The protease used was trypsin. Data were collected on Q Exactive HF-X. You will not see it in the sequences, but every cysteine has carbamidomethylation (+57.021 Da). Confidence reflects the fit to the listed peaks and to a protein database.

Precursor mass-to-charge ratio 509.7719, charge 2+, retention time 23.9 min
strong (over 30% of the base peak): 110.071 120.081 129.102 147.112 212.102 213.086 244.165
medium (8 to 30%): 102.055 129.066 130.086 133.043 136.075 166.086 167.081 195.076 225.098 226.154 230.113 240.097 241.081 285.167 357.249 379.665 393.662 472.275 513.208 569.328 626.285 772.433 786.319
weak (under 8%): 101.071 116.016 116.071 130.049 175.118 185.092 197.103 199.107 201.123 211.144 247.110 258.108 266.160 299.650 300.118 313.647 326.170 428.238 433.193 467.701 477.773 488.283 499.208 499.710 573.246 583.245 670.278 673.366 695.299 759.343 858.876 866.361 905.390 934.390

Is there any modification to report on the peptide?
Yes. To be listed: oxidation on M2.

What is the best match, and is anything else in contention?
VM[+15.9949]VHEFIK
Est. probability: 0.99
Other candidates: -

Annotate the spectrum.
| m/z | ion |
|---|---|
| 102.06 | E immonium |
| 110.07 | H immonium |
| 120.08 | F immonium |
| 129.10 | y1-H2O |
| 130.09 | y1-NH3 |
| 147.11 | y1 |
| 247.11 | b2 |
| 477.77 | precursor-CH4SO^2 |
| 513.21 | internal-M[+15.9949]VHE |
| 673.37 | y5 |
| 759.34 | b6 |
| 772.43 | y6 |